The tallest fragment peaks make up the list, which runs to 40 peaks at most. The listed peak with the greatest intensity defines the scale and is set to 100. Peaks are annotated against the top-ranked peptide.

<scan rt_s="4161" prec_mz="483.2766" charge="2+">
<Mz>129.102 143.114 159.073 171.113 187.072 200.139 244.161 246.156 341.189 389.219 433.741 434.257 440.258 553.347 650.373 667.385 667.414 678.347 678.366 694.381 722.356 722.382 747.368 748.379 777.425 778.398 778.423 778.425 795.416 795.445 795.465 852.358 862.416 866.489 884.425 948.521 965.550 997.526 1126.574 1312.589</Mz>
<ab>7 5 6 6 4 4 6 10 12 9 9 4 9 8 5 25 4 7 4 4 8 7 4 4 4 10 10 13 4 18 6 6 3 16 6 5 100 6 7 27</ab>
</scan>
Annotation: 341.19: y2+ +H(+57.02)K, 440.26: y3+ +V, 553.35: y4+ +I, 667.39: y5+ +N, 795.45: y6+ +Q, 866.49: y7+ +A, 433.74: y7++, 171.11: b2+ +VA, 129.10: y1-H2O+, 650.37: y5-NH3+, 778.42: y6-NH3+, 965.55: precursor+
Top candidate: VAQNIVH(+57.02)K
Confidence in the match: 75%
Not ruled out: other, probability 25%
Precursor neutral mass: 964.539 Da

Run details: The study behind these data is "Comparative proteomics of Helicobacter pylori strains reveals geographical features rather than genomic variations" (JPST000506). Recorded for this sample: organism: Helicobacter pylori. Proteins were proteolysed with trypsin.